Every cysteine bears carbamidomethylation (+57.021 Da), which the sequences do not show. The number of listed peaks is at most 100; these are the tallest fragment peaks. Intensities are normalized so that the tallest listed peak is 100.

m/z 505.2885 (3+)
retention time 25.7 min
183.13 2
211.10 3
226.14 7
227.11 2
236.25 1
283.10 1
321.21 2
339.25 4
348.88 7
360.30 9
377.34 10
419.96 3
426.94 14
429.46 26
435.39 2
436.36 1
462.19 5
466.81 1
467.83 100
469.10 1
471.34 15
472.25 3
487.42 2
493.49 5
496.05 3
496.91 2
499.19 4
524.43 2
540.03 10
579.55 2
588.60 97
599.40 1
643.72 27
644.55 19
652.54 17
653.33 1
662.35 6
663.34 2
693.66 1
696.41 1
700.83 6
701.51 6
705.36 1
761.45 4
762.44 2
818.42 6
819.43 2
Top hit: LPQPPEVGPQPARK - 99%
PTMs: none
Elemental formula: C68H112N20O19
Measured neutral mass: 1512.844 Da
Residues the ladder does not order: P5-E6, P9-Q10, P11-K14
Annotation: 183.13 -> a2; 211.10 -> b2; 321.21 -> b3-H2O; 339.25 -> b3; 348.88 -> y6++; 360.30 -> y10+++; 377.34 -> y7++; 426.94 -> y8++; 429.46 -> y12-H2O+++; 467.83 -> y13+++; 471.34 -> y4; 472.25 -> y4 M+1; 540.03 -> y10++; 588.60 -> y11++; 652.54 -> y12++; 662.35 -> b6; 663.34 -> b6 M+1; 700.83 -> y13++; 761.45 -> b7; 762.44 -> b7 M+1; 818.42 -> b8; 819.43 -> b8 M+1

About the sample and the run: Fragmentation was carried out by CID, with Orbitrap Fusion ETD as the instrument. Fragment m/z values are accurate only to about 0.5. The peptides are synthetic standards.